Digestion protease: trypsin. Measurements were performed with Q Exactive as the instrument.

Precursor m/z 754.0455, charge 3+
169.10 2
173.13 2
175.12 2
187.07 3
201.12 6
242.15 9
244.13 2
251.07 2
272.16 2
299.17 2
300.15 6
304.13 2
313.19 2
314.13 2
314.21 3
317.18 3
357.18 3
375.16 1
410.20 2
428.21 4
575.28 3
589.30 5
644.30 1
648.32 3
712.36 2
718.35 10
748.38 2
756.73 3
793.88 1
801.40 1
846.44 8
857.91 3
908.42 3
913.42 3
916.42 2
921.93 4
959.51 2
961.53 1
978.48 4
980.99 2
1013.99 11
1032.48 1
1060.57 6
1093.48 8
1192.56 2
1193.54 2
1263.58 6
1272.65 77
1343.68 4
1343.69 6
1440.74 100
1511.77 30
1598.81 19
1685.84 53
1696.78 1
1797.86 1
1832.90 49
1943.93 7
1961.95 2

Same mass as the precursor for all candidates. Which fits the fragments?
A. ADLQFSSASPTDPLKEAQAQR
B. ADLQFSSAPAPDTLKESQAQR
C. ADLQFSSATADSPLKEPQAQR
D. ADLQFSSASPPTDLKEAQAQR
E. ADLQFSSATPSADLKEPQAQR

B, which is ADLQFSSAPAPDTLKESQAQR. Number of matched b and y ions: 11 for A, 17 for B, 11 for C, 11 for D and 11 for E.

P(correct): 99%
Assignments: {"internal AP": 169.10, "y1": 175.12, "b2": 187.07, "internal LQ": 242.15, "a3": 272.16, "b3": 300.15, "internal PDT": 314.13, "internal DLQ": 357.18, "b4-H2O": 410.20, "b4": 428.21, "b5": 575.28, "y5": 589.30, "b6-H2O": 644.30, "y13-NH3(2+)": 712.36, "y6": 718.35, "y7": 846.44, "y18(2+)": 980.99, "y9": 1060.57, "y11": 1272.65, "y12": 1343.69, "y13": 1440.74, "y14": 1511.77, "y15": 1598.81, "y16": 1685.84, "y17": 1832.90, "y18-NH3": 1943.93}